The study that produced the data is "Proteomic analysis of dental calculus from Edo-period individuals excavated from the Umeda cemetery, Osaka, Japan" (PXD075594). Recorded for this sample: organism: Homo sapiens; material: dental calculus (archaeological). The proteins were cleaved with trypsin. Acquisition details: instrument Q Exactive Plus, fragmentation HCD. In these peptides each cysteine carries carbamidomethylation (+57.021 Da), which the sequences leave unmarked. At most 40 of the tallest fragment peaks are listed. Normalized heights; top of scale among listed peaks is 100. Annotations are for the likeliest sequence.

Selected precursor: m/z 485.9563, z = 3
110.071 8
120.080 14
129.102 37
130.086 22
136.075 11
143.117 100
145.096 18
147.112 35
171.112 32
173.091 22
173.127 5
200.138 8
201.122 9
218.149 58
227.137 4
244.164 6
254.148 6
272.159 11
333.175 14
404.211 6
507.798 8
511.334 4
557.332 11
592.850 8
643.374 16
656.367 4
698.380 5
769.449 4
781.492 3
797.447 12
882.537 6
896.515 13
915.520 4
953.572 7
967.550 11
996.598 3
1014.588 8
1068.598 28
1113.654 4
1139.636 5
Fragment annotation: 147.11 y1, 218.15 y2, 333.18 y3, 404.21 y4, 915.52 y8, 1014.59 y9, 507.80 y9 2+, 1113.65 y10, 557.33 y10 2+, 592.85 y11 2+, 643.37 y12 2+, 171.11 b2, 272.16 b3, 129.10 y1-H2O, 130.09 y1-NH3, 200.14 y2-H2O, 201.12 y2-NH3, 769.45 y7-NH3, 254.15 b3-H2O, 143.12 a2, 244.16 a3, 145.10 internal-TA-CO, 173.09 internal-TA
Top hit: AVTAVVERLLADAK (confident)
Calculated monoisotopic mass: 1454.8457 Da
Precursor error: +1.0 ppm
Bonds covered: 9 of 13
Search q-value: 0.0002
Residues whose order the peaks leave open: A1-V2, E7-L10